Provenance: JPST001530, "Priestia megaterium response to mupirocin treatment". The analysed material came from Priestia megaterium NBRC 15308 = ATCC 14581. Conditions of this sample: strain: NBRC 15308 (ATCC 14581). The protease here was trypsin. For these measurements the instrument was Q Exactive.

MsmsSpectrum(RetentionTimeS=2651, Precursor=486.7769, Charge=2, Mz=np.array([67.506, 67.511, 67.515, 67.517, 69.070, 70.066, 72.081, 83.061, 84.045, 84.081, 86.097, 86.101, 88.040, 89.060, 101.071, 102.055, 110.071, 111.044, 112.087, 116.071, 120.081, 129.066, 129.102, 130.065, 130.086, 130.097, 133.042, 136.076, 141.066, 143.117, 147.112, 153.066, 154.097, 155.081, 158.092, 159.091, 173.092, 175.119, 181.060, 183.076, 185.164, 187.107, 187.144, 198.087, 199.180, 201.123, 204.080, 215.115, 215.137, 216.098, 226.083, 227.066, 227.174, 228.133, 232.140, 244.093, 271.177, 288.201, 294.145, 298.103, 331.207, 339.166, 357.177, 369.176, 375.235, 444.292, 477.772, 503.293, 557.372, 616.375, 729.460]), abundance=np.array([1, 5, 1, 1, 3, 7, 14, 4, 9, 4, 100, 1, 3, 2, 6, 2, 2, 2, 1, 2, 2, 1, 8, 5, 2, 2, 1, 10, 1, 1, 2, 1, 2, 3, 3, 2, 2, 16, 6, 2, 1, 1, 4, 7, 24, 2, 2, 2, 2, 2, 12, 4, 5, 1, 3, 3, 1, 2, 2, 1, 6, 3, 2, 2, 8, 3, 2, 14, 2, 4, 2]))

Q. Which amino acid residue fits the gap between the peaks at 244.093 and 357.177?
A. The residue mass of leucine or isoleucine (L/I) is 113.084, which matches the gap of 113.084.

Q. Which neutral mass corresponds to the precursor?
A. By the relation M = (m/z − 1.00728) × 2, M is 971.539 Da.

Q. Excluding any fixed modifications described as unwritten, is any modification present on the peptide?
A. No, none.

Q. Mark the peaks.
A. {"Q-NH3 immonium": 84.045, "L/I immonium": 86.097, "D immonium": 88.040, "a1": 101.071, "R-NH3 immonium": 112.087, "y1-NH3": 158.092, "y1": 175.119, "internal LI-CO": 199.180, "internal SI": 201.123, "a2": 216.098, "b2-H2O": 226.083, "b2-NH3": 227.066, "internal LI": 227.174, "b2": 244.093, "y2-NH3": 271.177, "y2": 288.201, "b3-H2O": 339.166, "b3": 357.177, "y3": 375.235, "prec-H2O++": 477.772, "y4": 503.293, "y5": 616.375, "y6": 729.460}

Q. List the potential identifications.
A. QDLIQSIR [secure]

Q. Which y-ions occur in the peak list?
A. y1, y2, y3, y4, y5 and y6.

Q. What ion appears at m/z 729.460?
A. That's y6 at m/z 729.460, in other words the last 6 residues (LIQSIR), charge 1+.

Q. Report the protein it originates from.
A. DNA-binding response regulator (BG04_4356, A0A0B6APP5), residues 209 to 216.

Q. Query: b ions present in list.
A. b2 and b3.